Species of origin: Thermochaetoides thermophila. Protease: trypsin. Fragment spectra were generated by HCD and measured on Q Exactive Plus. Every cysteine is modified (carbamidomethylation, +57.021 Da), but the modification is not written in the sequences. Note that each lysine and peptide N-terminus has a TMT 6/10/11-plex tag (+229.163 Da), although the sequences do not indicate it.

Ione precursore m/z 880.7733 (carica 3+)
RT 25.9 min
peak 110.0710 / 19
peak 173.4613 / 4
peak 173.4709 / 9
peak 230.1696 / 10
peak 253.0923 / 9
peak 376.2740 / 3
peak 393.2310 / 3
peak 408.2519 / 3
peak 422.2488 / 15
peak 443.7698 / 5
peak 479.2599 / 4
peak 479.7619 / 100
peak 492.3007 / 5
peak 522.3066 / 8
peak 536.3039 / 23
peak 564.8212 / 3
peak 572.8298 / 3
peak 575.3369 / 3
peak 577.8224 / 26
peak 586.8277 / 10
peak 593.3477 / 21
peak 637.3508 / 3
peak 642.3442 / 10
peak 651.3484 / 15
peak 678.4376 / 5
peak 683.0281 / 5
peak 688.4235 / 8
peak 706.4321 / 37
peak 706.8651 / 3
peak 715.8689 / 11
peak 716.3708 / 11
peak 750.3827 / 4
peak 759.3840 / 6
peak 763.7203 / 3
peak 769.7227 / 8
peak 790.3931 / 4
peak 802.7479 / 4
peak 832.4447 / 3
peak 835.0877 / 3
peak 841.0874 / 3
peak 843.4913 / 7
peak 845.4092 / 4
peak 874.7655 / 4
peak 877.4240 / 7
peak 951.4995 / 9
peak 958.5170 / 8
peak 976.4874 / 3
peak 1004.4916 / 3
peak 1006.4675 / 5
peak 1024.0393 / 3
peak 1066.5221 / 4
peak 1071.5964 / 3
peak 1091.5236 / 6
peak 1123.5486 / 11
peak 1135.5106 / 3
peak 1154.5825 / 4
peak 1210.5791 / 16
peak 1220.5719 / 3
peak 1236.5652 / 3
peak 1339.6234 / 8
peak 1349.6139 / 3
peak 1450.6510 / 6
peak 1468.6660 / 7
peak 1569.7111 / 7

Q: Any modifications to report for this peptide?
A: Negative.

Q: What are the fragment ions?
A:
951.4995,y6
1066.5221,y7
1123.5486,y8
1210.5791,y9
1339.6234,y10
1468.6660,y11
1569.7111,y12
393.2310,b1
492.3007,b2
593.3477,b3
706.4321,b4
843.4913,b5
422.2488,b5(2+)
958.5170,b6
479.7619,b6(2+)
1071.5964,b7
536.3039,b7(2+)
586.8277,b8(2+)
651.3484,b9(2+)
715.8689,b10(2+)
759.3840,b11(2+)
845.4092,b13(2+)
1024.0393,b14(2+)
1450.6510,y11-18
575.3369,b3-18
688.4235,b4-18
577.8224,b8-18(2+)
642.3442,b9-18(2+)
706.8651,b10-18(2+)
750.3827,b11-18(2+)
678.4376,a4
874.7655,precursor-18(3+)
253.0923,internal HD
479.2599,internal IHDL
110.0710,imm(H)
230.1696,whole tag
716.3708,b10(2+) 13C

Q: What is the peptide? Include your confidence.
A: YVTIHDLTEESGDKMEVDT (99%)

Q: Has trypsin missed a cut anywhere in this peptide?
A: Uncut after K14; total 1.

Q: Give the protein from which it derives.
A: proteasome endopeptidase complex (CTHT_0054640, G0SBS7, Chaetomium thermophilum), residues 254 to 272.

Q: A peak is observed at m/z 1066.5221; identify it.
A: The signal at m/z 1066.5221 is annotated y7: the last 7 residues (DKMEVDT), charge 1+.